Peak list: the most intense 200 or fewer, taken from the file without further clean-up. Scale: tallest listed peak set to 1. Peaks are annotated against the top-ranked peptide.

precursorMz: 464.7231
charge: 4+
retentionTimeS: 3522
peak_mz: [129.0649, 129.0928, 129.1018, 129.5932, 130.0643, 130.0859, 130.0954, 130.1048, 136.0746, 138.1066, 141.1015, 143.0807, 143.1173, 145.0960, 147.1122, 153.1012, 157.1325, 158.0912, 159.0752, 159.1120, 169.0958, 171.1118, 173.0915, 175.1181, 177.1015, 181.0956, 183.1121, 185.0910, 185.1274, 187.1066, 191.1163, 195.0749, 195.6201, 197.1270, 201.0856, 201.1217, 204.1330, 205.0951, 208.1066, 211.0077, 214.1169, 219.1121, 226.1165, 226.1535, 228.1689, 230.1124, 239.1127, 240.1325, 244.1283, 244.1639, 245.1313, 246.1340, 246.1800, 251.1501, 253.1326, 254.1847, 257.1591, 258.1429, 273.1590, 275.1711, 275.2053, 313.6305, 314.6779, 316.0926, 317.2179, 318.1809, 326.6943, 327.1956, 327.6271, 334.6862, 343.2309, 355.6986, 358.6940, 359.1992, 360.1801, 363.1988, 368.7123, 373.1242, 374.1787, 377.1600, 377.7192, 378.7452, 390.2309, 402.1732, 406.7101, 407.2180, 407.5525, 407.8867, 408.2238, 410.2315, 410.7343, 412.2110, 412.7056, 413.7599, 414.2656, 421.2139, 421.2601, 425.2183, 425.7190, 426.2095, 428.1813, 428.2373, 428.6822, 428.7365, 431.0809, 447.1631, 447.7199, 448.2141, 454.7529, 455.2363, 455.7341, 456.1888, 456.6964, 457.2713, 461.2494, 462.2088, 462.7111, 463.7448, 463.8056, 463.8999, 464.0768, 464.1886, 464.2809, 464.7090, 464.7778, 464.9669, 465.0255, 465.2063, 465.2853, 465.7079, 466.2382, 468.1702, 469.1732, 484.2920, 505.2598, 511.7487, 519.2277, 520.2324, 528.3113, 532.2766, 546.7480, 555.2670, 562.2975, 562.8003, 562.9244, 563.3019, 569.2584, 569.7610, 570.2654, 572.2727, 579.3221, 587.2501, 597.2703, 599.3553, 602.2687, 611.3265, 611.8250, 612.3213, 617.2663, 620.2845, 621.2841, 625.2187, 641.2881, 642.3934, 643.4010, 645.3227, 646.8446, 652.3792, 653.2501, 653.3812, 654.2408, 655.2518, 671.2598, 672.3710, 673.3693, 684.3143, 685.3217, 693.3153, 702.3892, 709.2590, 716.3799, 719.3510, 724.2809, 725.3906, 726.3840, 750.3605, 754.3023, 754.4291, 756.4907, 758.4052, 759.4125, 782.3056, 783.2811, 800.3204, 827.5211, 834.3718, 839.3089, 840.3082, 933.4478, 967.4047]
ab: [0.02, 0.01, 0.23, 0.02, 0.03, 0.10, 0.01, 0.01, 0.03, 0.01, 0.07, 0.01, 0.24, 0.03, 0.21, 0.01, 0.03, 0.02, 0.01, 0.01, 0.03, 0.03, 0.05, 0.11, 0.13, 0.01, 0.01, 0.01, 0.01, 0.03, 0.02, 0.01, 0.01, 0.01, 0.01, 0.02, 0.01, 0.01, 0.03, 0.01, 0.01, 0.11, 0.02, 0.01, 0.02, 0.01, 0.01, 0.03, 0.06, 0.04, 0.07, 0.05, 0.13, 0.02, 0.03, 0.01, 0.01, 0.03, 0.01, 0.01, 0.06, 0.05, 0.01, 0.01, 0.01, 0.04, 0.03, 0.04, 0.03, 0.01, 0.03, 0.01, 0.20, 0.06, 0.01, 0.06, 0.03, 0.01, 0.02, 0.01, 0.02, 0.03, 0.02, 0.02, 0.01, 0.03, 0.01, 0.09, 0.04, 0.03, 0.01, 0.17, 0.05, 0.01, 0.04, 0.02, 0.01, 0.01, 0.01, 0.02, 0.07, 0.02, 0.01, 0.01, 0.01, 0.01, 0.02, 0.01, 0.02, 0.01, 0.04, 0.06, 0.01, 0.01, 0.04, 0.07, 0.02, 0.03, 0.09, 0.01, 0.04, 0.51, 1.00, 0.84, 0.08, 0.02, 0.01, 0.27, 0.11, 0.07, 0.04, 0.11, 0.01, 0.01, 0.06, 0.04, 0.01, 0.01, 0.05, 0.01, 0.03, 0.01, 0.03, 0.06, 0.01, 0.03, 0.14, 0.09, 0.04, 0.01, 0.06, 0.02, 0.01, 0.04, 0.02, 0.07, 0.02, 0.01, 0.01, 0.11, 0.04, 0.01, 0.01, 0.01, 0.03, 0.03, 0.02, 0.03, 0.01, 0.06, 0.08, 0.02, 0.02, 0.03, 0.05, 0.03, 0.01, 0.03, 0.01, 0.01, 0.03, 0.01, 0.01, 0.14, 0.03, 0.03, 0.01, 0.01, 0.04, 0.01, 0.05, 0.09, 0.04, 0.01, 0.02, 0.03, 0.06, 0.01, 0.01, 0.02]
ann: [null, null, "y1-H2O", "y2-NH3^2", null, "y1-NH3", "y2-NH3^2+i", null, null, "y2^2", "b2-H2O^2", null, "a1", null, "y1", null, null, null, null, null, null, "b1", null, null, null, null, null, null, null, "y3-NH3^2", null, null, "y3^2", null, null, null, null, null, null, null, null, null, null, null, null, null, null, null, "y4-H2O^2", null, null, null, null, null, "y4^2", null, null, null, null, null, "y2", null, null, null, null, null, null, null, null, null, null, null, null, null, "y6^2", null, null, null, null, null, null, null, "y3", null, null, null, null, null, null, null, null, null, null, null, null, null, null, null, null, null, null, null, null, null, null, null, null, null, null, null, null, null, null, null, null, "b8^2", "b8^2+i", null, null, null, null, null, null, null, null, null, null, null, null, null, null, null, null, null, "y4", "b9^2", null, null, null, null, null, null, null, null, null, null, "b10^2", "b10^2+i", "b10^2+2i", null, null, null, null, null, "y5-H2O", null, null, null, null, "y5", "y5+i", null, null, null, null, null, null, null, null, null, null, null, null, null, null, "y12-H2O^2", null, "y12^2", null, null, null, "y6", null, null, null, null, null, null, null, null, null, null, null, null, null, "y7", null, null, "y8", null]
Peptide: [+57.0215]-IKDGDHAEVDVDDDKK
Confidence: likely
Alternatives: IK[+57.0215]DGDHAEVDVDDDKK - long shot; IKDGDH[+57.0215]AEVDVDDDKK - long shot

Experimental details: Conditions of this sample: organism: Synechococcus; treatment: cyanophage infection. Proteins were subjected to digestion with trypsin. The peptide ions were fragmented by HCD; the mass spectrometer was Q Exactive.